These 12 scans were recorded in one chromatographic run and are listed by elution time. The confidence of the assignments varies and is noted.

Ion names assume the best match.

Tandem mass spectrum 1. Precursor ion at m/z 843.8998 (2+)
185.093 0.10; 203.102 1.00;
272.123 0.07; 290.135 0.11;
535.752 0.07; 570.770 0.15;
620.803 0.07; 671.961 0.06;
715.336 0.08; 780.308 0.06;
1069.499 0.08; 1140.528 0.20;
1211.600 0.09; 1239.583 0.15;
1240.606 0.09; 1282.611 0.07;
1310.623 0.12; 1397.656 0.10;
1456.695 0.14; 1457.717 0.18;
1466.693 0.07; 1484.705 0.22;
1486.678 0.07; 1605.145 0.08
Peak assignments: y2-H2O at 185.093, y2 at 203.102, y3-H2O at 272.123, y3 at 290.135, b12^2+ at 570.770, y13-NH3^2+ at 620.803, b7 at 715.336, b11 at 1069.499, b12 at 1140.528, a13 at 1211.600, b13 at 1239.583, b14 at 1310.623, b15 at 1397.656, a16 at 1456.695, b16-H2O at 1466.693, b16 at 1484.705
Peptide: GEATAERPGEAAVASSPS
Confidence: high
Bonds covered: 7 of 17; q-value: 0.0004; Measured neutral mass: 1685.785 Da

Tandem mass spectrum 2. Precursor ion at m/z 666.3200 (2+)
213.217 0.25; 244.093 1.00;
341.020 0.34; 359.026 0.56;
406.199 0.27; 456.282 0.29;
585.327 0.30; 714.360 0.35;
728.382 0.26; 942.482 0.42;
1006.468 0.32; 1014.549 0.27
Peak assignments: y2-H2O at 244.093, b4 at 456.282, b5 at 585.327, b6 at 714.360, b8 at 942.482
Peptide: VDKIEELDQEN
Confidence: high
Bonds covered: 4 of 10; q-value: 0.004; Measured neutral mass: 1330.625 Da

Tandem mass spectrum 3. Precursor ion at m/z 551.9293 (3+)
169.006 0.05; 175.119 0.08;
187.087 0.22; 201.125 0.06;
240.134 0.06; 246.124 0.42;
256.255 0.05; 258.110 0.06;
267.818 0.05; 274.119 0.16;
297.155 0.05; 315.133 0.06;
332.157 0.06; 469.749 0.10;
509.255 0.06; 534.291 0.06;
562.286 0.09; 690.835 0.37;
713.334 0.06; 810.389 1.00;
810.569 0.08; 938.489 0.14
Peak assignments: y1 at 175.119, a2 at 246.124, internal-GAE at 258.110, b2 at 274.119, y9^2+ at 469.749, y11^2+ at 562.286, y14^2+ at 690.835, y7 at 713.334, y8 at 810.389, y9 at 938.489
Peptide: SWGAEGQKPGFGYGGR
Confidence: high
Bonds covered: 6 of 15; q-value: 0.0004; Measured neutral mass: 1652.766 Da

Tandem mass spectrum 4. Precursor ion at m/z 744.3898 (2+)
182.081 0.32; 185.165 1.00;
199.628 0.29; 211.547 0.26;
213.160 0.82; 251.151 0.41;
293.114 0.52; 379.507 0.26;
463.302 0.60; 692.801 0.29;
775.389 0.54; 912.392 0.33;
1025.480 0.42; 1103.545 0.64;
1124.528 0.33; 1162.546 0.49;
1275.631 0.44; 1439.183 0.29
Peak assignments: y1 at 182.081, a2 at 185.165, b2 at 213.160, internal-LH at 251.151, y2-H2O at 293.114, b4 at 463.302, y7 at 912.392, y8 at 1025.480, y9 at 1162.546, y10 at 1275.631
Peptide: VILHLKEDQTEY
Confidence: high
Bonds covered: 5 of 11; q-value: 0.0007; Measured neutral mass: 1486.765 Da

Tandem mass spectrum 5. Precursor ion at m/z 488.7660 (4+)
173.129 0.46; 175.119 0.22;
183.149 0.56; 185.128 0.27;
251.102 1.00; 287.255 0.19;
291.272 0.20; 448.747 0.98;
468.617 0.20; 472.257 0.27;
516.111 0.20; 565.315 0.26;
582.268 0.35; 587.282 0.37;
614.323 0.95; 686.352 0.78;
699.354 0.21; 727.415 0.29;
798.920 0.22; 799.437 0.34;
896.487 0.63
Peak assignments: y8^2+ at 448.747, y4 at 472.257, y5 at 587.282, b5 at 614.323, y6 at 686.352, b6 at 727.415, y7 at 799.437, y8 at 896.487
Peptide: LRETNLESLPLVDTHSK
Confidence: high
Bonds covered: 7 of 16; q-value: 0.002; Measured neutral mass: 1951.035 Da

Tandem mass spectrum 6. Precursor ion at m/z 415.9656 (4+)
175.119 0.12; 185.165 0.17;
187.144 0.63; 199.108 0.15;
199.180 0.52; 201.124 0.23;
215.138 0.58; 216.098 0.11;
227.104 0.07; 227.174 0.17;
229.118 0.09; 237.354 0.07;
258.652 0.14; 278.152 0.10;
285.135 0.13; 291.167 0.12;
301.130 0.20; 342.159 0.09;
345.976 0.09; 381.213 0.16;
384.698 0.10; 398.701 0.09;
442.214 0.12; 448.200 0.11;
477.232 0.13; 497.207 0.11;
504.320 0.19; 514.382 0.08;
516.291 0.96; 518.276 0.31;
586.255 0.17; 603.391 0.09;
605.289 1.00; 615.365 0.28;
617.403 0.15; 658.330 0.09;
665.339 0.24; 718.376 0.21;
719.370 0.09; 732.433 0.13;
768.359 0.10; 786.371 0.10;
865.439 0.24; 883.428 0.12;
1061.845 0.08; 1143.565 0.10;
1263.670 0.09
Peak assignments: a2 at 199.108, y2-NH3 at 201.124, b2 at 227.104, b7^2+ at 342.159, y3 at 381.213, b8^2+ at 398.701, b9^2+ at 442.214, internal-FHY at 448.200, y9-H2O^2+ at 516.291, y4 at 518.276, y5 at 665.339, b9 at 883.428, b11 at 1143.565
Peptide: PEGGRDAISIFHYAK
Confidence: very high
Bonds covered: 7 of 14; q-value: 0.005; Measured neutral mass: 1659.833 Da

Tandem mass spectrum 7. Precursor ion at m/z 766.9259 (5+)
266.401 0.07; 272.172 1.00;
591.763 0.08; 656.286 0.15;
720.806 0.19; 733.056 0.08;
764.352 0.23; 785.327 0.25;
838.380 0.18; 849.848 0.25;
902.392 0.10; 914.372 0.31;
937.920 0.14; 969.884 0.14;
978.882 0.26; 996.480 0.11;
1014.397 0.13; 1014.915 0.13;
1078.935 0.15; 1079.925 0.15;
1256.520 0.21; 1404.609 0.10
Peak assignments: y2 at 272.172, b11^2+ at 591.763, b12^2+ at 656.286, b13^2+ at 720.806, y13^2+ at 764.352, b14^2+ at 785.327, b15^2+ at 849.848, y15^2+ at 902.392, b16^2+ at 914.372, y16^2+ at 937.920, b17-H2O^2+ at 969.884, b17^2+ at 978.882, b18^2+ at 1014.397, b19^2+ at 1078.935
Peptide: HSSVQGREN[+0.9840]GEEEEEEEAEFGEEDLFHQQGDPR
Confidence: moderate
Alternative assignments: HSSVQ[+0.9840]GRENGEEEEEEEAEFGEEDLFHQQGDPR (very low)
Measured neutral mass: 3829.593 Da

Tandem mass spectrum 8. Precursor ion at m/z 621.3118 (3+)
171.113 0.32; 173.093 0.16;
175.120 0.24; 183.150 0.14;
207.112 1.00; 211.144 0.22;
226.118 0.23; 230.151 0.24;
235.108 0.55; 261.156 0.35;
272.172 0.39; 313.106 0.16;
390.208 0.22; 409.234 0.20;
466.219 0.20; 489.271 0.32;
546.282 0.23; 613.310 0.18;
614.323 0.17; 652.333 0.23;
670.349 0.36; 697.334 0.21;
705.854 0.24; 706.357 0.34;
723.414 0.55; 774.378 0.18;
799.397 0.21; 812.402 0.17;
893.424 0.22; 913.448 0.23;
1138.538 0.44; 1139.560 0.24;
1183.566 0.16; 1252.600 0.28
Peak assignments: internal-AV at 171.113, a2 at 207.112, internal-PQ at 226.118, b2 at 235.108, y2 at 261.156, y4 at 489.271, y5 at 652.333, b6-NH3 at 706.357, y6 at 799.397, y7 at 913.448, y9 at 1138.538, y10 at 1252.600
Peptide: YAVFKNPQNFYLDNK selected as M+1
Confidence: high
Bonds covered: 8 of 14; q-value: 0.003; Measured neutral mass: 1860.914 Da (M+1 peak)

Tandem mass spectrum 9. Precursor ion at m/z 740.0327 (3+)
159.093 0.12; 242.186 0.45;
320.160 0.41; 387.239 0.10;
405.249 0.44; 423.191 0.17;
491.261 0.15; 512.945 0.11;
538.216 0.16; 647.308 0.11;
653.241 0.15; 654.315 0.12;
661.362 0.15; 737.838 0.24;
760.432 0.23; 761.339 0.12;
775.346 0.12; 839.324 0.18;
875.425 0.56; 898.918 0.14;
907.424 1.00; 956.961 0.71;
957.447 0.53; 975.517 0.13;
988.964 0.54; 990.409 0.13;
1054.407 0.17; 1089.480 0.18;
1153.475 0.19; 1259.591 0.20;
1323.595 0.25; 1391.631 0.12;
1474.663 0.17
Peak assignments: Imm-W at 159.093, b2 at 242.186, b3-H2O at 387.239, b3 at 405.249, y3 at 423.191, y4 at 538.216, y5 at 653.241, y12^2+ at 737.838, y6 at 839.324, y15-CH4SO^2+ at 875.425, y15-NH3^2+ at 898.918, y15^2+ at 907.424, y16-CH4SO^2+ at 956.961, y16^2+ at 988.964, y8-CH4SO at 990.409, y8 at 1054.407, y12 at 1474.663
Peptide: LKYPIEHGIITNWDDM[+15.9949]EK
Confidence: high
Bonds covered: 8 of 17; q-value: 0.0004; Measured neutral mass: 2217.076 Da

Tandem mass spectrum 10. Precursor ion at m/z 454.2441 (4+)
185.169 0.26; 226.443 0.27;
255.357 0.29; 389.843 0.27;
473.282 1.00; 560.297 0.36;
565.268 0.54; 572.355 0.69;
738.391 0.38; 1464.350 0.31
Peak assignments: y4 at 473.282, b10^2+ at 565.268, y5 at 572.355, b7 at 738.391
Peptide: KHSGNITFDEIVNIAR
Confidence: high
Bonds covered: 4 of 15; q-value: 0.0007; Measured neutral mass: 1812.947 Da

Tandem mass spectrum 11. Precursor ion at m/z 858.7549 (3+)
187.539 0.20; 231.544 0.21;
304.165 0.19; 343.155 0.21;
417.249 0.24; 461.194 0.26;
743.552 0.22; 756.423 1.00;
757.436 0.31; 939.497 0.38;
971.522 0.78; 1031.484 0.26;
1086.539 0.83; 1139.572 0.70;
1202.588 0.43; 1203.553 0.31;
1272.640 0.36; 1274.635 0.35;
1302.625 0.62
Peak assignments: y2 at 304.165, y3 at 417.249, y6 at 756.423, b9 at 939.497, y8 at 971.522, y9 at 1086.539, b11 at 1139.572, y20^2+ at 1202.588, y10 at 1272.640, b12 at 1302.625
Peptide: AVTELGRPDAEYWN[+0.9840]SQPEILER
Confidence: high
Bonds covered: 9 of 21; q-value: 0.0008; Measured neutral mass: 2573.243 Da

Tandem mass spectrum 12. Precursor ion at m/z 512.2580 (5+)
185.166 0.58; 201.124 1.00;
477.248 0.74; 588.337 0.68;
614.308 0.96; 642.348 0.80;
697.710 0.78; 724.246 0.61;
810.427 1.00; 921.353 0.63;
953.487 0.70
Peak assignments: y7^2+ at 477.248, y4 at 588.337, b6 at 614.308, y7 at 953.487
Peptide: KEVDAALDIVSETMTPMHYHLR selected as M+1
Confidence: very low
Measured neutral mass: 2556.254 Da (M+1 peak)

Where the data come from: The analysed material came from Mus musculus. Digested with trypsin. The spectra come from Orbitrap Exploris 480, and fragmentation was by HCD.